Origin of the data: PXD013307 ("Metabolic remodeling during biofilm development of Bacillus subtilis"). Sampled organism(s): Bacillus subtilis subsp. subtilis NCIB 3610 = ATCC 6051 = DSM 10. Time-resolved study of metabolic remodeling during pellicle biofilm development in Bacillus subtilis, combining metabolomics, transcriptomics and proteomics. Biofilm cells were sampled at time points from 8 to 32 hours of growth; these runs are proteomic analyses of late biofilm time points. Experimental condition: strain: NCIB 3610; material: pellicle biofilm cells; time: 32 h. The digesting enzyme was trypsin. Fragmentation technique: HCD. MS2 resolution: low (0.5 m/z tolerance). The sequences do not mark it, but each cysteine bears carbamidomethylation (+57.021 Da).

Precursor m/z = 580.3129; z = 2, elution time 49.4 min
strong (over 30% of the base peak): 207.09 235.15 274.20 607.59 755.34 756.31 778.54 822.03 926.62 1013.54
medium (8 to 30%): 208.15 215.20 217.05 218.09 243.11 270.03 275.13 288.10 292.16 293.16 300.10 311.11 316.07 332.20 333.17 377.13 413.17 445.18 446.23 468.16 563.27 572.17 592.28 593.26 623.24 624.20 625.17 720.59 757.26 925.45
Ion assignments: a2+ at 207.09, b2-H2O+ at 217.05, b2+ at 235.15, b3-H2O+ at 274.20, b3+ at 292.16, y3+ at 332.20, a4+ at 377.13, y4+ at 445.18, y5+ at 592.28, y6+ at 755.34, y8+ or b8-NH3+ at 925.45, b9+ at 1013.54
Possible identities:
1. FSGLYFLNAK, probability 0.99
Modified residues: none
Elemental formula: C57H82N12O14
Error: +3.4 ppm
Share of listed intensity explained: 35%
Protein's organism: Bacillus subtilis
Residues whose order the peaks leave open: F1-S2, N8-A9